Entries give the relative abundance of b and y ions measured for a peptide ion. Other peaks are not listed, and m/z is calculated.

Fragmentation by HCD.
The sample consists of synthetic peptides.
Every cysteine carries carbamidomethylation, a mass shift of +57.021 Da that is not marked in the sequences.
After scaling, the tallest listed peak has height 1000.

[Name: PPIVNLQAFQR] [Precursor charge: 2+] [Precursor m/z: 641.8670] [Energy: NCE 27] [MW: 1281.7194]
mz | Int. | assignment
593.341 | 1000 | y(10)^2
975.537 | 530 | y(8)
876.469 | 443 | y(7)
1185.674 | 392 | y(10)
1088.621 | 256 | y(9)
649.342 | 216 | y(5)
762.426 | 186 | y(6)
308.197 | 173 | b(3)
407.265 | 166 | b(4)
521.283 | 145 | y(4)
175.119 | 85 | y(1)
634.392 | 74 | b(6)
195.113 | 64 | b(2)
833.488 | 58 | b(8)
450.246 | 54 | y(3)
303.178 | 31 | y(2)
980.556 | 20 | b(9)
1108.615 | 12 | b(10)
//

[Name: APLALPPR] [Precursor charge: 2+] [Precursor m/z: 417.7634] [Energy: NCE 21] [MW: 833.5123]
mz | Int. | assignment
382.245 | 1000 | y(7)^2
369.224 | 832 | y(3)
553.346 | 631 | y(5)
666.430 | 575 | y(6)
175.119 | 509 | y(1)
169.097 | 494 | b(2)
482.309 | 435 | y(4)
282.181 | 366 | b(3)
353.218 | 364 | b(4)
466.302 | 242 | b(5)
//

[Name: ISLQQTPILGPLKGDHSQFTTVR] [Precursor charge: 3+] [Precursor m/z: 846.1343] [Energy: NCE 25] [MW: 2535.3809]
mz | Int. | assignment
933.515 | 1000 | y(17)^2
984.039 | 534 | y(18)^2
1048.068 | 440 | y(19)^2
771.905 | 218 | y(14)^2
1112.098 | 212 | y(20)^2
671.372 | 171 | b(6)
570.325 | 116 | b(5)
201.123 | 109 | b(2)
1212.156 | 101 | y(22)^2
1147.549 | 100 | y(10)
828.447 | 92 | y(15)^2
442.266 | 92 | b(4)
175.119 | 73 | y(1)
975.501 | 57 | y(8)
1168.640 | 51 | y(21)^2
//